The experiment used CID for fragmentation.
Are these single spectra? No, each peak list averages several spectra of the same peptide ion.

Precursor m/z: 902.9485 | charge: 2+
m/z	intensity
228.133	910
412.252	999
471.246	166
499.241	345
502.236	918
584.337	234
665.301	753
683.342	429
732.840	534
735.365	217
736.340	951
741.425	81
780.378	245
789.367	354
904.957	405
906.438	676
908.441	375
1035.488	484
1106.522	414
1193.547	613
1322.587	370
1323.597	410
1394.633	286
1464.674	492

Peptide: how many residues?
It contains 17 residues.

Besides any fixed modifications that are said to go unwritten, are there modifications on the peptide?
No modification to report.

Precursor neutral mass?
1803.882 Da, the result of (m/z minus 1.00728) times 2.

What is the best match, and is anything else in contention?
LNIAAESAEGLAYMHSK 99%

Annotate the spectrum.
228.133  b2+
412.252  b4+
502.236  y4+
665.301  y5+
732.840  y14++
736.340  y6+
780.378  y15-H2O++
789.367  y15++
906.438  y8+
1035.488  y9+
1106.522  y10+
1193.547  y11+
1322.587  y12+
1323.597  y12+ 13C
1464.674  y14+

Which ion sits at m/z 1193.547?
m/z 1193.547: y11+, the last 11 residues (SAEGLAYMHSK), charge 1+.

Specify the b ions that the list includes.
b2 and b4.